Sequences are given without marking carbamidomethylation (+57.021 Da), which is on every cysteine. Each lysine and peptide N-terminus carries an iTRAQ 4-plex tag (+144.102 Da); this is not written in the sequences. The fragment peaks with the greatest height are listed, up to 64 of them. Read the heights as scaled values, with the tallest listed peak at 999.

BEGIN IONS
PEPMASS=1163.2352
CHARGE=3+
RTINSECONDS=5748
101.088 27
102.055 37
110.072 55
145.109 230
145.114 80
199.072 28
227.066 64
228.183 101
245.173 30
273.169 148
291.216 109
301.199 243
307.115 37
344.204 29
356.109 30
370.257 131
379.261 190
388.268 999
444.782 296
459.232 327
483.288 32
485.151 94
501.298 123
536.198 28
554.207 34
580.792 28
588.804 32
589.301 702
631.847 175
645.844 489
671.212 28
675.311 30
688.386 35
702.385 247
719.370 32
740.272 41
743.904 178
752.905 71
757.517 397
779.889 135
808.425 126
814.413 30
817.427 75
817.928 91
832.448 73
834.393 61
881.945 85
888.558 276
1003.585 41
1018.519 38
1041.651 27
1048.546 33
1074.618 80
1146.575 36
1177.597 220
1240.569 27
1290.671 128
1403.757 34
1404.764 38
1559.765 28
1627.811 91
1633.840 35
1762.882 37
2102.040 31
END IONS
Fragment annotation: 291.216 y1 +K; 388.268 y2 +P; 757.517 y4 +PK; 379.261 y4 2+; 888.558 y5 +M; 444.782 y5 2+; 1003.585 y6 +D; 1074.618 y7 +A; 273.169 b1 +Q; 344.204 b2 +A; 459.232 b3 +D; 675.311 b5 +SE; 1048.546 b7 +TK; 1177.597 b8 +E; 589.301 b8 2+; 1290.671 b9 +I; 645.844 b9 2+; 1403.757 b10 +I; 702.385 b10 2+; 752.905 b11 2+ +T; 1633.840 b12 +E; 817.427 b12 2+; 1762.882 b13 +E; 881.945 b13 2+; 370.257 y2-H2O; 1627.811 y12-H3PO4; 814.413 y12-H3PO4 2+; 580.792 b8-NH3 2+; 743.904 b11-H2O 2+; 808.425 b12-H2O 2+; 245.173 a1; 501.298 internal-MPK; 102.055 Imm-E; 145.109 cleaved tag; 817.928 b12 2+ 13C; 1404.764 b10 13C
Likeliest peptide: QADSETKEIITEEPS(ph)EEEADMPKPK
Estimated probability: 99%
Mods: phosphorylation on S15; Molecular formula: C134[13C]12H240N33[15N]4O56PS; Mass error: +0.7 ppm; Matched intensity: 79%; Backbone bonds with an ion: 17 of 24; Protein match: Nucleolar RNA helicase 2 (Ddx21, Q9JIK5); Measured neutral mass: 3486.684 Da; Residues whose order the peaks leave open: S4-E5, T6-K7, P14-E18, P22-K23

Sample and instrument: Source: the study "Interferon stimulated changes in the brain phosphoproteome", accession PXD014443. Sample species: Mus musculus. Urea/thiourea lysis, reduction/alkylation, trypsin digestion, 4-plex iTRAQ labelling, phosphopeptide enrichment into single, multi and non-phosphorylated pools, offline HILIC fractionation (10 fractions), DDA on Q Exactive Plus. Sample conditions: material: primary astrocytes; extract: singly phosphorylated peptides; fraction: 2. Enzyme used for proteolysis: trypsin.